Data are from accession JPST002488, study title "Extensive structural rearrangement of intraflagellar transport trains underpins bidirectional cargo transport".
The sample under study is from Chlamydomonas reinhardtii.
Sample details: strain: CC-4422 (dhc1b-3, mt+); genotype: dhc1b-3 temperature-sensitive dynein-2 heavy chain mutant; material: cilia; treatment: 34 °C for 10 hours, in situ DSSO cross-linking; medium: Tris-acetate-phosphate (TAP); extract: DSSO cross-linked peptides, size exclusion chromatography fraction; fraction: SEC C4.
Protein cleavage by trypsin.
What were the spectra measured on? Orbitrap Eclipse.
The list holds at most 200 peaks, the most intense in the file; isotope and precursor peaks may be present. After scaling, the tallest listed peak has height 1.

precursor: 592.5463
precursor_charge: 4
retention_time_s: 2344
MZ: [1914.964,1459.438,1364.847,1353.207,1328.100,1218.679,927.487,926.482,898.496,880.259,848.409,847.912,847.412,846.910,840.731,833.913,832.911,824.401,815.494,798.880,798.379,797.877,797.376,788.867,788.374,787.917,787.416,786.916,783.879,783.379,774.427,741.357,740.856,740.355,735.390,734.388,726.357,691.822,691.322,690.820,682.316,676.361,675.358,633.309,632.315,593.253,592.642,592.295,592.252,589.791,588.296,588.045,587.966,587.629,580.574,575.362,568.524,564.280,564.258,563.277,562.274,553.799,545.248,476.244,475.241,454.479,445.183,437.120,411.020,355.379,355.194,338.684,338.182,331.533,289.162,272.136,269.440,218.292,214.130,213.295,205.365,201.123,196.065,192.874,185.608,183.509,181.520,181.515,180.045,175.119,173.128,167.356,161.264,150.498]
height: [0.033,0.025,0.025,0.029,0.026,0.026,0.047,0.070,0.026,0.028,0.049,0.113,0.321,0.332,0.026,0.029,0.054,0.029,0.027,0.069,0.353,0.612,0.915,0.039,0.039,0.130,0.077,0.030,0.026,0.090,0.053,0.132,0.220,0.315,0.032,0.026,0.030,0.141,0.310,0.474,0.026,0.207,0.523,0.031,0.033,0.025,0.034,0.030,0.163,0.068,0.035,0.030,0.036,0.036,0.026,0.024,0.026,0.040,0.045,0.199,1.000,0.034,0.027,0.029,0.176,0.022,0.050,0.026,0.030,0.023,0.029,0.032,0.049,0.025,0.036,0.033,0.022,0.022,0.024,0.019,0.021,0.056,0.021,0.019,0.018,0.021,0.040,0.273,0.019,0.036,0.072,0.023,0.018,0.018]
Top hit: GRPMLTAAGAHDSDVNVISWNR
Probability: 0.99
Mods: none | Elemental formula: C100H159N33O32S | Calculated mass: 2366.1550 Da | Explained intensity: 77% | Protein: Glutamate-rich WD repeat-containing protein 1 (CHLRE_17g724850v5, A0A2K3CQJ9) | Residues: 327-348 | Organism: Chlamydomonas reinhardtii
Assigned peaks: y4 (562.27), b16 2+ (797.38), b16 2+ isotope (797.88), y5 (675.36), b14 2+ (690.82), b16 2+ 2nd isotope (798.38), b17 2+ (846.91), b17 2+ isotope (847.41), b15 2+ (740.36), b14 2+ isotope (691.32), b15 2+ isotope (740.86), y5 isotope (676.36), y4 isotope (563.28), y3 (475.24), b14 2+ 2nd isotope (691.82), b15 2+ 2nd isotope (741.36), b17 2+ 2nd isotope (847.91), int(IS-CO) (173.13), b10 (926.48), b16 2+ 3rd isotope (798.88), b12 2+ (589.79), int(IS) (201.12), y6 (774.43), y5 2+ (338.18), b17 2+ 3rd isotope (848.41), b10 isotope (927.49), y4 2nd isotope (564.28), b16-H2O 2+ (788.37), y1 (175.12), y2 (289.16), prec-H2O 4+ isotope (588.30), y2-NH3 (272.14), y5 2+ isotope (338.68), b13 2+ (633.31), prec-H2O 4+ (588.05), y3 isotope (476.24), y4-NH3 (545.25), a10 (898.50), b2 (214.13)